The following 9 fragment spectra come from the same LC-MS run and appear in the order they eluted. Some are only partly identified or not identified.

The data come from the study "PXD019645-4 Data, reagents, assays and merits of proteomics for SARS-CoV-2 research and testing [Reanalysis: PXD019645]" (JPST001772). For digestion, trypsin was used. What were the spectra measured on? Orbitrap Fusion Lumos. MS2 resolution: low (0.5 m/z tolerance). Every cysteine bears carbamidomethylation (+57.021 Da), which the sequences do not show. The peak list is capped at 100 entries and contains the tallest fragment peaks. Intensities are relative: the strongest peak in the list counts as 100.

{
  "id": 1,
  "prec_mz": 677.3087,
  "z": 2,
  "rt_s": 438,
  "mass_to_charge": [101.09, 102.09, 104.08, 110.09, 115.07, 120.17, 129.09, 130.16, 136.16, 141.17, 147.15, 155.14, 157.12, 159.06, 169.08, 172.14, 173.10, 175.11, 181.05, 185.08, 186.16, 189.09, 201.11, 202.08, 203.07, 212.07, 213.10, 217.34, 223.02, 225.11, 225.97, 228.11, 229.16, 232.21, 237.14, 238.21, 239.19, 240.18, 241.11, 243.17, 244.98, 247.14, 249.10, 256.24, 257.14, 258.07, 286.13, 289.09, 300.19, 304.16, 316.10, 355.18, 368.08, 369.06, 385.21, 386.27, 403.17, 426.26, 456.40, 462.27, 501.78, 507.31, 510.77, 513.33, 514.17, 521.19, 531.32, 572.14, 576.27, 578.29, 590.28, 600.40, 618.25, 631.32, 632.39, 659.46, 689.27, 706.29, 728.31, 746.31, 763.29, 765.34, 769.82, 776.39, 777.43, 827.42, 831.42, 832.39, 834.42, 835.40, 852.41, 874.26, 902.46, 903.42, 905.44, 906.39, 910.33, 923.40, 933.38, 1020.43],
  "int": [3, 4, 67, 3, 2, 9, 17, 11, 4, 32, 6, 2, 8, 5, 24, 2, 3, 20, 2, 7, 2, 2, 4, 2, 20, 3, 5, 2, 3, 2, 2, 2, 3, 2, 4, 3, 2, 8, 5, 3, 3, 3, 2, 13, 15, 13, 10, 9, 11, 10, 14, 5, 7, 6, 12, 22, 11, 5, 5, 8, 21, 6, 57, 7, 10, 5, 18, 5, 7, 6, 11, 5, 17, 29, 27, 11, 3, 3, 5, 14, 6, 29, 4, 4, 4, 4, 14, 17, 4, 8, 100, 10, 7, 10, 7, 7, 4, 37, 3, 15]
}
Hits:
* EADSVFEQLCR	98%
Precursor error: -0.2 ppm; Intensity explained: 29%
Annotated peaks: 175.11 (y1), 576.27 (y4), 852.41 (y6), 201.11 (b2), 316.10 (b3), 403.17 (b4), 157.12 (y1-H2O), 834.42 (y6-H2O), 835.40 (y6-NH3), 933.38 (y7-H2O), 1020.43 (y8-H2O), 510.77 (y8-H2O^2), 385.21 (b4-H2O), 631.32 (b6-H2O), 102.09 (a1), 173.10 (a2), 120.17 (imm(F))

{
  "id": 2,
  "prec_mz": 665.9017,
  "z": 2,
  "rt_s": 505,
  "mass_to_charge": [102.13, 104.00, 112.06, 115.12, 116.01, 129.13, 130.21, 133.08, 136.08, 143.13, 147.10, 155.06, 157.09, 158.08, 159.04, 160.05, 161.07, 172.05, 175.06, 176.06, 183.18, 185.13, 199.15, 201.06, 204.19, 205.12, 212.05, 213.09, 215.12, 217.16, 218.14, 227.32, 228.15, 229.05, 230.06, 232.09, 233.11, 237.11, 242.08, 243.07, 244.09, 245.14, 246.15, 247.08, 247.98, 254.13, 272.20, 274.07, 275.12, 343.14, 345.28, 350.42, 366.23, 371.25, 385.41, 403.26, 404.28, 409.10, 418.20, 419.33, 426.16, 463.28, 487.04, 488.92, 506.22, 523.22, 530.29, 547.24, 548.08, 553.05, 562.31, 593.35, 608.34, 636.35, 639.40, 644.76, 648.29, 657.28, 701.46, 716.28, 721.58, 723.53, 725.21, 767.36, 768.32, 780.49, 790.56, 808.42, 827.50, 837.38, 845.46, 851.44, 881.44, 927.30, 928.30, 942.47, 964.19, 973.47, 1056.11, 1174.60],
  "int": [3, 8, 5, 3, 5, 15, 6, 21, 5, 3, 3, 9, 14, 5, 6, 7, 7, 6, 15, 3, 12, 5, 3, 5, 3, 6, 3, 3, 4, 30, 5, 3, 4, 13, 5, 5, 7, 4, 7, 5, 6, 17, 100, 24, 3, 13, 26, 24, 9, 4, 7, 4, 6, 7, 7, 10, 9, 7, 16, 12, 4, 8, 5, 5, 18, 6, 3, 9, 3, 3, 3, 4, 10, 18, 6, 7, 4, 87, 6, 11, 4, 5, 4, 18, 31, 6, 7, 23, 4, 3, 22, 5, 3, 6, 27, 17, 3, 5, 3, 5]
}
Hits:
* RPILQLSPPGPR	99%
Precursor error: +0.6 ppm; Intensity explained: 26%
Annotated peaks: 175.06 (y1), 272.20 (y2), 426.16 (y4), 523.22 (y5), 851.44 (y8), 1174.60 (y11), 254.13 (b2), 608.34 (b5), 721.58 (b6), 808.42 (b7), 157.09 (y1-H2O), 506.22 (y5-NH3), 593.35 (y6-NH3), 237.11 (b2-NH3), 463.28 (b4-NH3), 790.56 (b7-H2O), 129.13 (a1), 657.28 (precursor-H2O^2)

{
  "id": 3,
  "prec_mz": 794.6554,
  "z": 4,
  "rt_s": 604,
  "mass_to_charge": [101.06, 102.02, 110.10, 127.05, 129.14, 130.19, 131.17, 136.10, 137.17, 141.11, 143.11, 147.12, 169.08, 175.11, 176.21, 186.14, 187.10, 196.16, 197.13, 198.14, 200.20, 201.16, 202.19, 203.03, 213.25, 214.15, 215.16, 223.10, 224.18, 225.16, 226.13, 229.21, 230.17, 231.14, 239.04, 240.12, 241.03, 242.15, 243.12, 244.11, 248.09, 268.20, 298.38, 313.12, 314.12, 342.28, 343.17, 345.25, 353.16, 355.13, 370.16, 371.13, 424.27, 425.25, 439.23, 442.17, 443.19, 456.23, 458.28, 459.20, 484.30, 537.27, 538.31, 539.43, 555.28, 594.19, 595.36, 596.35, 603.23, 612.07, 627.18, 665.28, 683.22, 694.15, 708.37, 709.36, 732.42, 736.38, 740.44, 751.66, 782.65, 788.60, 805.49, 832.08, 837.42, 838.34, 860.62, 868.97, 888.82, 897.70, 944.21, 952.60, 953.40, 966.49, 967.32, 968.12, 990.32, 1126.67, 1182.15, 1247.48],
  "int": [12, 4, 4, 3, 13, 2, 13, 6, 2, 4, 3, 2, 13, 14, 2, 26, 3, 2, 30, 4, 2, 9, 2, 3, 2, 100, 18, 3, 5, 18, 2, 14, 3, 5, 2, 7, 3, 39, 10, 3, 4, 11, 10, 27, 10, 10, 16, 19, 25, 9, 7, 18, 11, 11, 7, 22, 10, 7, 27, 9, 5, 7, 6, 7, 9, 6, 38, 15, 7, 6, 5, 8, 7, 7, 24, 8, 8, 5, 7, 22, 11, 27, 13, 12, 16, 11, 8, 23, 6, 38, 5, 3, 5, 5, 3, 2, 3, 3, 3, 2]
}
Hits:
* VNVELQLQGDSAQGQKEEQQEELHLAVR	99%
Precursor error: +0.6 ppm; Intensity explained: 52%
Annotated peaks: 175.11 (y1), 345.25 (y3), 458.28 (y4), 595.36 (y5), 298.38 (y5^2), 708.37 (y6), 837.42 (y7), 966.49 (y8), 868.97 (y14^2), 897.70 (y15^2), 1126.67 (y20^2), 751.66 (y20^3), 832.08 (y22^3), 214.15 (b2), 313.12 (b3), 442.17 (b4), 555.28 (b5), 342.28 (b6^2), 196.16 (b2-H2O), 197.13 (b2-NH3), 424.27 (b4-H2O), 425.25 (b4-NH3), 537.27 (b5-H2O), 186.14 (a2), 665.28 (y17^3 or b6-H2O), 110.10 (imm(H)), 459.20 (y4 isotope), 596.35 (y5 isotope), 709.36 (y6 isotope), 838.34 (y7 isotope), 967.32 (y8 isotope)

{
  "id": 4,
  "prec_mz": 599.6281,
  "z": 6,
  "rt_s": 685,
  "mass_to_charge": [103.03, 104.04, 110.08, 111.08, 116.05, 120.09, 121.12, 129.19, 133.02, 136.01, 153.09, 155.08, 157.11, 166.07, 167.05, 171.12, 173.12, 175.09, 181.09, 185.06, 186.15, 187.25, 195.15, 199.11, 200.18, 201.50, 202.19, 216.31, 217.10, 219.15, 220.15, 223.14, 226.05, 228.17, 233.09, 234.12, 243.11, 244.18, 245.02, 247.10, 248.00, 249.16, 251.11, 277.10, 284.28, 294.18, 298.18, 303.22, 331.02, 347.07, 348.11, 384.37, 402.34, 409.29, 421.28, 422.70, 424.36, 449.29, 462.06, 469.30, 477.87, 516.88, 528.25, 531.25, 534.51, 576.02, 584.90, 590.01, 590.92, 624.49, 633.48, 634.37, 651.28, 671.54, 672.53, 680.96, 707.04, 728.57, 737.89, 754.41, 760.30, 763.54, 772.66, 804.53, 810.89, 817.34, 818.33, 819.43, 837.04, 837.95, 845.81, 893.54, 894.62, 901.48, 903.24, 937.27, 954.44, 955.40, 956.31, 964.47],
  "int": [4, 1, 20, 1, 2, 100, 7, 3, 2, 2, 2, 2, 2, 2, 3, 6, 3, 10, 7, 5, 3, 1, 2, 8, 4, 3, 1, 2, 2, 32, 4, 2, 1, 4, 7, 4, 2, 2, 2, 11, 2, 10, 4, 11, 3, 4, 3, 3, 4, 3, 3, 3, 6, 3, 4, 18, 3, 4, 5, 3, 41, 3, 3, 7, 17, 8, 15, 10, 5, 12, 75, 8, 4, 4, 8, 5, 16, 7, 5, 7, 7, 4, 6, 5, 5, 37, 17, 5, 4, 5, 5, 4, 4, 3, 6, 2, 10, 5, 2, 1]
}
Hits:
* VFEMSQDKNLYHNLCTSLFPTIHGNDEVKR	99%
Precursor error: +0.3 ppm; Intensity explained: 55%
Annotated peaks: 175.09 (y1), 303.22 (y2), 531.25 (y4), 760.30 (y6), 817.34 (y7), 954.44 (y8), 477.87 (y8^2), 534.51 (y9^2), 584.90 (y10^2), 633.48 (y11^2), 707.04 (y12^2), 247.10 (b2), 157.11 (y1-H2O), 219.15 (a2), 110.08 (imm(H)), 120.09 (imm(F)), 136.01 (imm(Y)), 818.33 (y7 isotope), 955.40 (y8 isotope)

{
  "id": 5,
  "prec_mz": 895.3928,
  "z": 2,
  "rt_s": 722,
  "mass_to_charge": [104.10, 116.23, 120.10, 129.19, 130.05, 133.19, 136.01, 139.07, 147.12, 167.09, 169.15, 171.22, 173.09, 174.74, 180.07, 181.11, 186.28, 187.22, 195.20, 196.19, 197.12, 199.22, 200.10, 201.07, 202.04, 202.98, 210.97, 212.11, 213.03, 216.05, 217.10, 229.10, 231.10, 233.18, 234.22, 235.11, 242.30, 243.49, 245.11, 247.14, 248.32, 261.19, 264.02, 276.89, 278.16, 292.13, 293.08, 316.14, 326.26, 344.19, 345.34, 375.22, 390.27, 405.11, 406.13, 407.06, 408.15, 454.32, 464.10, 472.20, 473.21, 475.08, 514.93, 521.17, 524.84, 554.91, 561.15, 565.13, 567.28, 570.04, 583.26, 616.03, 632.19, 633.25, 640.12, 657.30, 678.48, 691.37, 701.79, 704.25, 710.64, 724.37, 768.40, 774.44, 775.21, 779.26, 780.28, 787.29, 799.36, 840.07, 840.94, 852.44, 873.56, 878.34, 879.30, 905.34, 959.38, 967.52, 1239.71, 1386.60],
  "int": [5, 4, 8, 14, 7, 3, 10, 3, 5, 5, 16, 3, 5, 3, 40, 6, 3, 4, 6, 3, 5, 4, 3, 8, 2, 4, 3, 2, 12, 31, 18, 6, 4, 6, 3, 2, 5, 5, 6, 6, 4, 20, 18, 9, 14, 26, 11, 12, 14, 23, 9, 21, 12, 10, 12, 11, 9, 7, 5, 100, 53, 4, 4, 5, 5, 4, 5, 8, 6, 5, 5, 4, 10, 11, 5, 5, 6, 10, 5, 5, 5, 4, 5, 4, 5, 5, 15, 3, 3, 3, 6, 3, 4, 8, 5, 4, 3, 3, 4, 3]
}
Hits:
* LMEM[Oxidation]YNNVFCPPMK	60%
* LM[Oxidation]EMYNNVFCPPMK	40%
Annotated peaks, assuming the first: 147.12 (y1), 278.16 (y2), 375.22 (y3), 472.20 (y4), 632.19 (y5), 779.26 (y6), 878.34 (y7), 245.11 (b2), 521.17 (b4), 129.19 (y1-H2O), 261.19 (y2-NH3), 454.32 (y4-H2O), 780.28 (b6-H2O), 104.10 (imm(M)), 120.10 (imm(F)), 136.01 (imm(Y)), 879.30 (y7 isotope)

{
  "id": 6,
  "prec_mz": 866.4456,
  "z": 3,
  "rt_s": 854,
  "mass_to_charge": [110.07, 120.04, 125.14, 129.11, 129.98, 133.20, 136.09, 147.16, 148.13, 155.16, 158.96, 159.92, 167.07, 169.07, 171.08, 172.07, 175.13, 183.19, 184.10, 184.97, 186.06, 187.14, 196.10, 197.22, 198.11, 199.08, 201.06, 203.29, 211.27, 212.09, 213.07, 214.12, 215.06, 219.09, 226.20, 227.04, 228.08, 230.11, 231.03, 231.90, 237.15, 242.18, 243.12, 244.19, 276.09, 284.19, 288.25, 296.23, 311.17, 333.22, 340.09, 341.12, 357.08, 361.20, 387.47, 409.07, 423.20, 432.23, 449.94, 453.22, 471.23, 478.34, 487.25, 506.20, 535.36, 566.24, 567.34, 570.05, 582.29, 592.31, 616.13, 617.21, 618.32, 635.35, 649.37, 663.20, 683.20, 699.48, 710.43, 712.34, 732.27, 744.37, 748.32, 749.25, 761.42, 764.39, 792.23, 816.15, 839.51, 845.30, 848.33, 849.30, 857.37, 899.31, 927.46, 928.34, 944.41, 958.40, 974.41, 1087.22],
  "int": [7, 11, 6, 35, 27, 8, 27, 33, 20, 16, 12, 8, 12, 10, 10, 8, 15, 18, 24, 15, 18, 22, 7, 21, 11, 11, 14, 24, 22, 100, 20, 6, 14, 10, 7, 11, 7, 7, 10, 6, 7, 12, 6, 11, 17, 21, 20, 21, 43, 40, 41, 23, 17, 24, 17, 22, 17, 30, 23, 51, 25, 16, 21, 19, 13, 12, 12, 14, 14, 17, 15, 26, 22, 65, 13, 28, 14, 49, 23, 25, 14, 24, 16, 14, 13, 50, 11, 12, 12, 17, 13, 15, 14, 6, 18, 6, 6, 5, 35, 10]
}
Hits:
* VMFKEPIEILPNVCYTACATLK	99%
Precursor error: +1.8 ppm; Intensity explained: 28%
Annotated peaks: 147.16 (y1), 361.20 (y3), 432.23 (y4), 592.31 (y5), 663.20 (y6), 764.39 (y7), 927.46 (y8), 699.48 (y12^2), 231.03 (b2), 506.20 (b4), 635.35 (b5), 732.27 (b6), 845.30 (b7), 423.20 (b7^2), 974.41 (b8), 649.37 (b11^2), 129.11 (y1-H2O), 242.18 (y2-H2O), 120.04 (imm(F)), 136.09 (imm(Y)), 928.34 (y8 isotope)

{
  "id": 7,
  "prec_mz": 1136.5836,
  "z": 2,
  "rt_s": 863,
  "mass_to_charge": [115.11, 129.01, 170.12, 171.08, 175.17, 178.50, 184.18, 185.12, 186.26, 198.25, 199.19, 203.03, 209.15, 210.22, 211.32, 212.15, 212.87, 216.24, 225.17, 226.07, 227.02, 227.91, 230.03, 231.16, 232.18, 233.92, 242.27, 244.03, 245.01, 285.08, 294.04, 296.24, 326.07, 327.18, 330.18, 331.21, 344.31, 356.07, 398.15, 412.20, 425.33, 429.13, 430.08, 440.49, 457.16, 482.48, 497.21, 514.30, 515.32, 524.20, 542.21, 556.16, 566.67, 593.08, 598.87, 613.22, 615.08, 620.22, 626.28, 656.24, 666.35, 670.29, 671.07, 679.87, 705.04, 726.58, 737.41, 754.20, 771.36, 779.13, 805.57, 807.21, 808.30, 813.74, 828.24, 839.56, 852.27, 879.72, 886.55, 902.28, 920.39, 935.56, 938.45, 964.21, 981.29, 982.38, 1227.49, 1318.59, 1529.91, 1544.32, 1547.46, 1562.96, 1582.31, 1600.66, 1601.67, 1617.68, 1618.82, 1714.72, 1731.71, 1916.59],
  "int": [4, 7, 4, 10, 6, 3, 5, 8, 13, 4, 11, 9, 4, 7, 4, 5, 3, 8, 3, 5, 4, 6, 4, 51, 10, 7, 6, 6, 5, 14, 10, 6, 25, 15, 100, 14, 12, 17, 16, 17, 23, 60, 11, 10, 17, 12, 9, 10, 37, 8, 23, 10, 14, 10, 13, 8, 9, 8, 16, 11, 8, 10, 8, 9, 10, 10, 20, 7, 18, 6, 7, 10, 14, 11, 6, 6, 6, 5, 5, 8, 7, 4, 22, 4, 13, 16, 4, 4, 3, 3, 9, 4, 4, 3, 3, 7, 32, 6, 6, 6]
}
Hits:
* TEVVLLACGSFNPITNMHLR	99%
Precursor error: +1.0 ppm; Intensity explained: 34%
Annotated peaks: 175.17 (y1), 425.33 (y3), 556.16 (y4), 670.29 (y5), 771.36 (y6), 981.29 (y8), 1617.68 (y14), 231.16 (b2), 330.18 (b3), 429.13 (b4), 542.21 (b5), 726.58 (b7), 886.55 (b8), 754.20 (y6-NH3), 1600.66 (y14-NH3), 212.87 (b2-H2O), 524.20 (b5-H2O), 203.03 (a2), 514.30 (a5), 430.08 (b4 isotope), 1601.67 (y14-NH3 isotope)

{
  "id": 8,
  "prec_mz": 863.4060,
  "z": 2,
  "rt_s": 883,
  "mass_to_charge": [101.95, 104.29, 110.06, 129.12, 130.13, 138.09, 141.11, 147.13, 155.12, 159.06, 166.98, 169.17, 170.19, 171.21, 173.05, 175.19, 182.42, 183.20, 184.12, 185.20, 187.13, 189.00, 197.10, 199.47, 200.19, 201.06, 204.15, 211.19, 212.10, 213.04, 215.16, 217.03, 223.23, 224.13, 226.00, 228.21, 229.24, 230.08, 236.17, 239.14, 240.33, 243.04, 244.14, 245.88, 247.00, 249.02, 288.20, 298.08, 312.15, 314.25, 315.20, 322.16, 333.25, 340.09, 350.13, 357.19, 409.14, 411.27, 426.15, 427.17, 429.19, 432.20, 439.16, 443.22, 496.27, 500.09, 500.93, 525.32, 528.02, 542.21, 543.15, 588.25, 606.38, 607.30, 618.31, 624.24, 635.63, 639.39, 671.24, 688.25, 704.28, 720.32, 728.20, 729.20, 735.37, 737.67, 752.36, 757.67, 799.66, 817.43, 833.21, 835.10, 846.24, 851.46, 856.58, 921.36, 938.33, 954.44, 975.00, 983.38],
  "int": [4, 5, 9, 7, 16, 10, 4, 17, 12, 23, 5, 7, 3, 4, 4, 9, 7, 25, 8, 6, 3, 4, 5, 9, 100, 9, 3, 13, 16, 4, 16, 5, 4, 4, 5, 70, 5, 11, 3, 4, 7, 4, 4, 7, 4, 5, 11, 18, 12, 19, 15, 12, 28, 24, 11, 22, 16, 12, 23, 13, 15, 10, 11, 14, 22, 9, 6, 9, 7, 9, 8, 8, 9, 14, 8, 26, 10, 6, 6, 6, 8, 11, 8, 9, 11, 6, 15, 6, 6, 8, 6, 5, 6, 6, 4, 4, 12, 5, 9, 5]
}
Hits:
* NLESVMNWQQYWK	99%
Precursor error: -0.4 ppm; Intensity explained: 42%
Annotated peaks: 147.13 (y1), 333.25 (y2), 496.27 (y3), 624.24 (y4), 752.36 (y5), 938.33 (y6), 228.21 (b2), 357.19 (b3), 129.12 (y1-H2O), 130.13 (y1-NH3), 606.38 (y4-H2O), 607.30 (y4-NH3), 735.37 (y5-NH3), 211.19 (b2-NH3), 340.09 (b3-NH3), 426.15 (b4-H2O), 525.32 (b5-H2O), 200.19 (a2), 159.06 (imm(W))

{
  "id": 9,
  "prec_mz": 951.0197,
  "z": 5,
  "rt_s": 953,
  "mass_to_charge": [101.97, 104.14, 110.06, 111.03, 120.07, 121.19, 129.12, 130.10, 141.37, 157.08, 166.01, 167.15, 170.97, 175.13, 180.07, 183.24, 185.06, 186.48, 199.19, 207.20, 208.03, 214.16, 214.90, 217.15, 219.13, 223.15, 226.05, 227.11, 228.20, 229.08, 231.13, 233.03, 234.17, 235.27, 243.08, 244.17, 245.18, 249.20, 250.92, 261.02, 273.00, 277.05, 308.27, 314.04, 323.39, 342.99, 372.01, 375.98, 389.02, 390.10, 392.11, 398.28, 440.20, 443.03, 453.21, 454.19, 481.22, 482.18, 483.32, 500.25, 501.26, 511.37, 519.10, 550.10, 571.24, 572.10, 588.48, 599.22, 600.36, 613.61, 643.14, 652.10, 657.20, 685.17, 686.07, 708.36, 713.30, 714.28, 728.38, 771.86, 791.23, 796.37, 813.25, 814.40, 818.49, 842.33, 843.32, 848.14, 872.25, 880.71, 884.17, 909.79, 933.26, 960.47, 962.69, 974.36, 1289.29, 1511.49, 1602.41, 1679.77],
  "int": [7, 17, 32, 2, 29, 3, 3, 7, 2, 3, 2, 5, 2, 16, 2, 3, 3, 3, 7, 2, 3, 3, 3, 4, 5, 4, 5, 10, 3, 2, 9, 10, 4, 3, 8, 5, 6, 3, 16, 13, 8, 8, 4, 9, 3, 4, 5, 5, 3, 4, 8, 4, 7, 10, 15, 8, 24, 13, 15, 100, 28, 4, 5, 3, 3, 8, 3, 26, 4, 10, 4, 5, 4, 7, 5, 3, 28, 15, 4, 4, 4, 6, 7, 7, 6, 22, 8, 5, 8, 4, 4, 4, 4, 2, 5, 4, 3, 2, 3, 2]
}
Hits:
* DDLHPSFPEVSFFHSEENKAPESEELEMEFEDMENVPLDR	90%
Precursor error: -0.4 ppm; Intensity explained: 51%
Annotated peaks: 175.13 (y1), 500.25 (y4), 250.92 (y4^2), 599.22 (y5), 713.30 (y6), 842.33 (y7), 231.13 (b2), 481.22 (b4), 157.08 (y1-H2O), 273.00 (y2-NH3), 483.32 (y4-NH3), 453.21 (a4), 104.14 (imm(M)), 110.06 (imm(H)), 120.07 (imm(F)), 501.26 (y4 isotope), 600.36 (y5 isotope), 714.28 (y6 isotope), 843.32 (y7 isotope)